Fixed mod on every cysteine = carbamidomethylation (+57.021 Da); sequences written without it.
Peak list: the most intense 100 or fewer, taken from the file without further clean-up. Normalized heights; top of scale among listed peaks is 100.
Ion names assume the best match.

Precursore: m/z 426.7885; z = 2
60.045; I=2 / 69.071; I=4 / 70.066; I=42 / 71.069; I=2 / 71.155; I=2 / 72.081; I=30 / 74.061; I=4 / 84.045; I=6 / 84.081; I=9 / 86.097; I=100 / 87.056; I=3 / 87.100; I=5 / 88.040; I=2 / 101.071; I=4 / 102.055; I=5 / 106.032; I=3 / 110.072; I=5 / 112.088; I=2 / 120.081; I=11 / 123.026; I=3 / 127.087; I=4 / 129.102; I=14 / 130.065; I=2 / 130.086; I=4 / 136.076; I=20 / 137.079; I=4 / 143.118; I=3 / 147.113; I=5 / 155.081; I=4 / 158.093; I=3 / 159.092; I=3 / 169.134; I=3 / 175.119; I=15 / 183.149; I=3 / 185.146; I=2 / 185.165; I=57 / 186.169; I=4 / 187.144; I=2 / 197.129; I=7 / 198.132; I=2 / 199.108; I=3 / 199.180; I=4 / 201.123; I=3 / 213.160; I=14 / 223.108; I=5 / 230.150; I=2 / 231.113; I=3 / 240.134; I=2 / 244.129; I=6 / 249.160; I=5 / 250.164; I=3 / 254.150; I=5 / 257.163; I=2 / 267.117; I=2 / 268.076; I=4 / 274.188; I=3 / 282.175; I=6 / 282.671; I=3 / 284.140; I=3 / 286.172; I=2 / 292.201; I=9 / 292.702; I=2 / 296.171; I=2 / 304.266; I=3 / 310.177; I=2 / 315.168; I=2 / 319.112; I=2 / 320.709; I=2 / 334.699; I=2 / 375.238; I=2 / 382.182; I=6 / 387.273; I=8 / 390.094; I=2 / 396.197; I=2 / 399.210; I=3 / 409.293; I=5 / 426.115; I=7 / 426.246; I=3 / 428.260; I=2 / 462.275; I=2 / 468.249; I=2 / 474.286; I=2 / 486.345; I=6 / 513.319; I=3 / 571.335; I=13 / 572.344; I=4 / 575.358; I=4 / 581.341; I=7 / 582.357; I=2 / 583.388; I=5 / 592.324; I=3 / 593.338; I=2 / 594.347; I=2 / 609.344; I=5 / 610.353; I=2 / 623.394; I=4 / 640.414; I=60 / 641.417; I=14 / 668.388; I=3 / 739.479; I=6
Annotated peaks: 175.119 = y1 | 274.188 = y2 | 387.273 = y3 | 486.345 = y4 | 583.388 = y5 | 292.201 = y5++ | 640.414 = y6 | 320.709 = y6++ | 739.479 = y7 | 213.160 = b2 | 158.093 = y1-NH3 | 257.163 = y2-NH3 | 623.394 = y6-NH3 | 185.165 = a2 | 127.087 = int. GP-CO | 155.081 = int. GP | 169.134 = int. PV-CO | 197.129 = int. PV | 254.150 = int. VGP | 70.066 = immonium P | 72.081 = immonium V | 86.097 = immonium L/I | 112.088 = immonium R-NH3 | 71.069 = immonium P isotope | 87.100 = immonium L/I isotope | 186.169 = a2 isotope | 198.132 = int. PV isotope | 292.702 = y5++ isotope | 641.417 = y6 isotope
Best hit: IVGPVLVR, 0.99
Modifications: none
Backbone bonds with an ion: 7 of 7
Source protein: Putative prefoldin subunit 6 (TGGT1_248370, A0A125YIJ0)
Protein positions: 56-63
Organism: Toxoplasma gondii
Order not fixed by the main ion series: none
Probable co-eluting peptide: QNRPIPPWIR (3+), giving 399.210 = b3 | 571.335 = y4 | 609.344 = b5 | 668.388 = y5

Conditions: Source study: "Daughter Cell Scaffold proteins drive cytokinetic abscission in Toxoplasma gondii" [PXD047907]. The specimen is from Toxoplasma gondii GT1. Digestion was done with trypsin. The mass spectrometer was Q Exactive.